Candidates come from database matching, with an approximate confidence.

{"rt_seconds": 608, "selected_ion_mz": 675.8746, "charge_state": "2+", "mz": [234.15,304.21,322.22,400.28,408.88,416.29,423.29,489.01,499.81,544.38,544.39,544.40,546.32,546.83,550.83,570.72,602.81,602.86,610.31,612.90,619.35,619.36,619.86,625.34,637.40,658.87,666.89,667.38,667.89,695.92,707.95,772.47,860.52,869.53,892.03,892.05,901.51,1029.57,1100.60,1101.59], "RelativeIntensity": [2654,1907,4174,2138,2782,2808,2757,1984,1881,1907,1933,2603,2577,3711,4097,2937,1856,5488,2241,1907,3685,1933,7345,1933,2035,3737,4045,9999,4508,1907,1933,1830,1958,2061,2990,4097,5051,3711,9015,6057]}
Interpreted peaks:
ion	m/z
y3+ +RIQ	416.29
y4+ +K	544.40
y6+ +EV	772.47
y7+ +E	901.51
y8+ +Q	1029.57
y9+ +A	1100.60
y9++	550.83
y10++ +H	619.35
b3+ +LHA	322.22
b9++	546.32
b10++ +I	602.86
y10-H2O++	610.31
b2-NH3+	234.15
b3-H2O+	304.21
parent-H2O++	666.89
y9+ isotope	1101.59
What it could be:
  LHAQEEVKRIQ 99%
Modified residues: none
Share of listed intensity explained: 46%
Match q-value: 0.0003
Protein match: 26S proteasome regulatory subunit 6B (PSMC4, P43686)
Cleavage: one end was not made by the enzyme
Stretches of unproven order: E6-V7

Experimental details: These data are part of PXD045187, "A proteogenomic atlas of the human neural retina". In terms of species, the sample is from Homo sapiens. The sample: material: neural retina; clinical group: healthy (no visual impairment). Enzyme: chymotrypsin. Tandem mass spectra were obtained on timsTOF Pro 2. Expect fragment mass errors of up to 0.5 m/z.